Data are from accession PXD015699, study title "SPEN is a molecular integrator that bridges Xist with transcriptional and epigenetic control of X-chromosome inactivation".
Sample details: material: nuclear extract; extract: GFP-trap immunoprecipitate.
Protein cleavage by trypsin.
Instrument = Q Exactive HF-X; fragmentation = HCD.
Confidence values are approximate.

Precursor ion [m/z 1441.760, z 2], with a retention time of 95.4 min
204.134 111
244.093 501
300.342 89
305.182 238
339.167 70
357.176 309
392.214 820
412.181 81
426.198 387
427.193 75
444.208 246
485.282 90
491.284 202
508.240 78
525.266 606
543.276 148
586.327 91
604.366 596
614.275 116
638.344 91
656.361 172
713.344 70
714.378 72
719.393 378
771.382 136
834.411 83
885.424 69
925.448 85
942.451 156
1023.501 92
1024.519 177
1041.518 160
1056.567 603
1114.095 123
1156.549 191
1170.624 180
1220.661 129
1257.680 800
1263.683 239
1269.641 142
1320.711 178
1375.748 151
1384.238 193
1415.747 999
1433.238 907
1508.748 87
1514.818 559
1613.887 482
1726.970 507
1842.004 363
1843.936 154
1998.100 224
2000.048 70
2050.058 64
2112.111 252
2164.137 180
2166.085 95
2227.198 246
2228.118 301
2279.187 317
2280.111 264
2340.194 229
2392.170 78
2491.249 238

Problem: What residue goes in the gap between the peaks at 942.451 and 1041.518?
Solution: The separation is 99.067, consistent with valine (V) at residue mass 99.068.

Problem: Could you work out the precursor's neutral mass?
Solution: 2881.505 Da, from (m/z − 1.00728) × 2.

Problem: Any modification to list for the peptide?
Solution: No, nothing to report.

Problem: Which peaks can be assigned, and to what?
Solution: y2 +GK at 204.134 | y3 +T at 305.182 | y4 +S at 392.214 | y5 +V at 491.284 | y6 +L at 604.366 | y7 +D at 719.393 | y12 at 1257.680 | y14 +GT at 1415.747 | y15 +V at 1514.818 | y16 +V at 1613.887 | y17 +I at 1726.970 | y18 +D at 1842.004 | y20 +GV at 1998.100 | y21 +N at 2112.111 | y21^2 at 1056.567 | y23^2 +LD at 1170.624 | y25^2 +SV at 1263.683 | y27^2 +QL at 1384.238 | b2 +DQ at 244.093 | b3 +L at 357.176 | b4 +S at 444.208 | b5 +V at 543.276 | b6 +L at 656.361 | b7 +D at 771.382 | b8 +N at 885.424 | b9 +G at 942.451 | b10 +V at 1041.518 | b11 +D at 1156.549 | b12 +I at 1269.641 | b21 at 2164.137 | b3-H2O at 339.167 | b4-H2O at 426.198 | b5-H2O at 525.266 | b6-H2O at 638.344 | b10-H2O at 1023.501 | precursor-NH3^2 at 1433.238

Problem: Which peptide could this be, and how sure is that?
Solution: {"DQLSVLDNGVDIVVGTPGRLDDLVSTGK": "very strong"}

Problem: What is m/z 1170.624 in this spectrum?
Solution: The peak at m/z 1170.624 belongs to y23^2, i.e. the last 23 residues (LDNGVDIVVGTPGRLDDLVSTGK), charge 2+.

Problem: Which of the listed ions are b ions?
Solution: b2, b3, b4, b5, b6, b7, b8, b9, b10, b11, b12 and b21.

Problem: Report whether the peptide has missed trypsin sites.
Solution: Yes, 1; the enzyme did not cut after R19.